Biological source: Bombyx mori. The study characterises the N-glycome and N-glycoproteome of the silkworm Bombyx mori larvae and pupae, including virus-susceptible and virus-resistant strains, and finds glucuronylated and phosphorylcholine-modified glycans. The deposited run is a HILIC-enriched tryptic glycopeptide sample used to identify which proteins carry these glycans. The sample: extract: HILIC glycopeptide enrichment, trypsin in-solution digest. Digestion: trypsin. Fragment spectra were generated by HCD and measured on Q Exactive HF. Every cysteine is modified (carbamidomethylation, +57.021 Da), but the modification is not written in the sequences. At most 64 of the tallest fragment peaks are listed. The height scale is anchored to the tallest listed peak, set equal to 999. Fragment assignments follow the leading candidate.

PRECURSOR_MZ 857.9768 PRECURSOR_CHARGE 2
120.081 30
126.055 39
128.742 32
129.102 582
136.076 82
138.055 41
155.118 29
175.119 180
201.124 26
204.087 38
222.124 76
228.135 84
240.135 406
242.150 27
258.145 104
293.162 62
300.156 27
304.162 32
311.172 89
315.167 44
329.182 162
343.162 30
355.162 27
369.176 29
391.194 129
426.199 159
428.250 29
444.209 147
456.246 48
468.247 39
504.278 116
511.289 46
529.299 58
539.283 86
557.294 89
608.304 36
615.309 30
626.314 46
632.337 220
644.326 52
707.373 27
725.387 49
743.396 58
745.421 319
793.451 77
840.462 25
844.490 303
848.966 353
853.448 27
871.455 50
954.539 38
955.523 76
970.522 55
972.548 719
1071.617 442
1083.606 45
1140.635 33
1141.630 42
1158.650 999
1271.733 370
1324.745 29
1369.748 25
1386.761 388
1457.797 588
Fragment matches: 175.119: y1 +R, 304.162: y2 +E, 391.194: y3 +S, 504.278: y4 +L, 632.337: y5 +Q, 745.421: y6 +I, 844.490: y7 +V, 972.548: y8 +Q, 1071.617: y9 +V, 1158.650: y10 +S, 1271.733: y11 +L, 1386.761: y12 +D, 1457.797: y13 +A, 793.451: y14²⁺ +K, 258.145: b2 +EK, 329.182: b3 +A, 444.209: b4 +D, 557.294: b5 +L, 644.326: b6 +S, 743.396: b7 +V, 871.455: b8 +Q, 970.522: b9 +V, 1083.606: b10 +I, 1324.745: b12 +QL, 615.309: y5-NH3, 954.539: y8-H2O, 955.523: y8-NH3, 1140.635: y10-H2O, 1141.630: y10-NH3, 240.135: b2-H2O, 311.172: b3-H2O, 426.199: b4-H2O, 539.283: b5-H2O, 626.314: b6-H2O, 725.387: b7-H2O, 853.448: b8-H2O, 529.299: a5, 848.966: precursor-H2O²⁺, 201.124: int LS, 228.135: int VQ, 242.150: int IQ, 300.156: int ADL, 315.167: int KAD, 428.250: int KADL
Peptide matches:
* EKADLSVQVIQLSER [99%]
Modifications: none
Chemical formula: C73H127N21O26
Theoretical neutral mass: 1713.9261 Da
Bonds covered: 14 of 14
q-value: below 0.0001
Organism: Bombyx mori
Observed mass: 1713.939 Da